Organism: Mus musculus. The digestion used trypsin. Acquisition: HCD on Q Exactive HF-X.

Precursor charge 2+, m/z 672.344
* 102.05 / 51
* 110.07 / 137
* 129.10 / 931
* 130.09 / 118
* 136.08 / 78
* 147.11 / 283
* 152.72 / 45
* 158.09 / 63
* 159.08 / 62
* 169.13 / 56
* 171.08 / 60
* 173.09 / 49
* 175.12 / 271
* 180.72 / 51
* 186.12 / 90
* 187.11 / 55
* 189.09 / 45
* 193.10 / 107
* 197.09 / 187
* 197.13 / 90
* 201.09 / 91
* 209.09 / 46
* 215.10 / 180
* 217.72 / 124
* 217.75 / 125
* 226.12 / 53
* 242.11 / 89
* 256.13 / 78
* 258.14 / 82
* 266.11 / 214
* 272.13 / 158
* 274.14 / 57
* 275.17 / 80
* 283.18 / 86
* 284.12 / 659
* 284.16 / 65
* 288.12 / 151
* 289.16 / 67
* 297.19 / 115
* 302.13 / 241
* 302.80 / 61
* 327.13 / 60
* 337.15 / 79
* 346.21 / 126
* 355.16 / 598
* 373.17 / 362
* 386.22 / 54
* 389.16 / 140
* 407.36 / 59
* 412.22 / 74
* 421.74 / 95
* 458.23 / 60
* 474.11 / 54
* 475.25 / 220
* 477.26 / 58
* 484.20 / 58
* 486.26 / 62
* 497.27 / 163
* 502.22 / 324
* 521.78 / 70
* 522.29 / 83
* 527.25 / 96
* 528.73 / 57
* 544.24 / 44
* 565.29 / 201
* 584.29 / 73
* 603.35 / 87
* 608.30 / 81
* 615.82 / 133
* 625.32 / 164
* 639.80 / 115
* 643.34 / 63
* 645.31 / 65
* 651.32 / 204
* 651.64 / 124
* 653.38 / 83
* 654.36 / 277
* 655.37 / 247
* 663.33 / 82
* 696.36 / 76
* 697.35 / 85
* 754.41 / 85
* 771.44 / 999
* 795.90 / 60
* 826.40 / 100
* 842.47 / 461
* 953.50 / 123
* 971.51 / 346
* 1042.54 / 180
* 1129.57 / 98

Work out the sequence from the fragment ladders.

Precursor at m/z 672.344 and 2+, hence neutral mass 1342.673 Da.

From the C-terminus, the y series, with water plus one proton (19.018) as its origin:
y1 147.11: +128.09 = K
y2 275.17: +128.06 = Q
y3 346.21: +71.04 = A
y4 475.25: +129.04 = E
y5 603.35: +128.10 = K
y7 771.44: +168.09 = tentatively A + P, order unknown
y8 842.47: +71.03 = A
y9 971.51: +129.04 = E
y10 1042.54: +71.03 = A
y11 1129.57: +87.03 = S
Gap from the last y ion to MH+: 214.11 = tentatively D + V, order unknown

Starting from a proton (1.007), the b series reads from the N-terminus:
b2 215.10: +214.09 = tentatively D + V, order unknown
b3 302.13: +87.03 = S
b4 373.17: +71.04 = A
b5 502.22: +129.05 = E

What the steps support is [gap 214.09]SAEA[gap 168.09]KEAQK; they leave the rest open.

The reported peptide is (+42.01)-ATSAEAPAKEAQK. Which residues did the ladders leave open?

Gap 214.09 -> (+42.01)-AT (214.095)
Gap 168.09 -> PA (168.090)
The peptide's calculated mass is 1342.673 Da.

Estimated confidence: 0.99
Matched peaks: 102.05 (imm E), 129.10 (y1-H2O), 130.09 (y1-NH3), 147.11 (y1), 159.08 (SA internal), 171.08 (TS-H2O internal), 173.09 (AE-CO internal), 187.11 (a2), 189.09 (TS internal), 197.09 (b2-H2O), 201.09 (AE internal), 215.10 (b2), 258.14 (y2-NH3), 274.14 (a3), 275.17 (y2), 284.12 (b3-H2O), 288.12 (SAE internal), 297.19 (PAK internal), 302.13 (b3), 346.21 (y3), 355.16 (b4-H2O), 373.17 (b4), 386.22 (y7^2), 389.16 (TSAE internal), 421.74 (y8^2), 458.23 (y4-NH3), 475.25 (y4), 477.26 (y9-H2O^2), 484.20 (b5-H2O), 486.26 (y9^2), 497.27 (PAKEA internal), 502.22 (b5), 521.78 (y10^2), 565.29 (y11^2), 603.35 (y5), 615.82 (y12^2), 663.33 (p-H2O^2), 754.41 (y7-NH3), 771.44 (y7), 842.47 (y8), 953.50 (y9-H2O), 971.51 (y9), 1042.54 (y10), 1129.57 (y11)